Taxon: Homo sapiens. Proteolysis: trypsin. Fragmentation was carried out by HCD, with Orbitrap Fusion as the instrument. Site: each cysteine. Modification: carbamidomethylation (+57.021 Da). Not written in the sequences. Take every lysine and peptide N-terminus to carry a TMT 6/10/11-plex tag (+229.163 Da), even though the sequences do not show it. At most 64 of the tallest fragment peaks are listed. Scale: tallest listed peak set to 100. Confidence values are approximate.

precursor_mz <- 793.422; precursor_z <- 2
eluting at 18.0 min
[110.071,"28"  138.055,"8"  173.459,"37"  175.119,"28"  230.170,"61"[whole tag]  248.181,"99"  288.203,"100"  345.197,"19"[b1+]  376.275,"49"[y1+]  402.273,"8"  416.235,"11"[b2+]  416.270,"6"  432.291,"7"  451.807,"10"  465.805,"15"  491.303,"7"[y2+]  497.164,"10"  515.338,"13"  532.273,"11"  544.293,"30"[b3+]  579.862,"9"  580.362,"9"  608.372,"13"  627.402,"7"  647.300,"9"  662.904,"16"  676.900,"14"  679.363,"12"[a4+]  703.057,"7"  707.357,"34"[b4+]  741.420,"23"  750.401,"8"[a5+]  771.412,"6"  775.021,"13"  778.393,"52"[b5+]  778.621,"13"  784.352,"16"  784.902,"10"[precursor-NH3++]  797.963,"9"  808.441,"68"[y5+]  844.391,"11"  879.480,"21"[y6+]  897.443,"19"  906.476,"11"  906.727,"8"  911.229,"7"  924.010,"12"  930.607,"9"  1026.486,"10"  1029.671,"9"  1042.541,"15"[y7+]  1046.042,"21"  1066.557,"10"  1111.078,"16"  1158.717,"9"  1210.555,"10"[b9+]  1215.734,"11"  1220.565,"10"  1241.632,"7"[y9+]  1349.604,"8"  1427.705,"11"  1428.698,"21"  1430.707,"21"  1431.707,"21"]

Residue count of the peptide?
Peptide length = 10 residues.

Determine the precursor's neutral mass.
1584.829 Da, where the mass equals 2 times (m/z − 1.00728).

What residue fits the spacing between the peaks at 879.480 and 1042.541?
Spacing 163.061 -> tyrosine (Y), residue mass 163.063.

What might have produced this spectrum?
DAQYAPGYDK 99%

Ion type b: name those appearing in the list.
b1, b2, b3, b4, b5 and b9.

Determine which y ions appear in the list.
y1, y2, y5, y6, y7 and y9.

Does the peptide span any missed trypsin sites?
No missed sites.

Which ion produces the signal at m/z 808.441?
The signal at m/z 808.441 corresponds to y5+, namely the last 5 residues (PGYDK), charge 1+.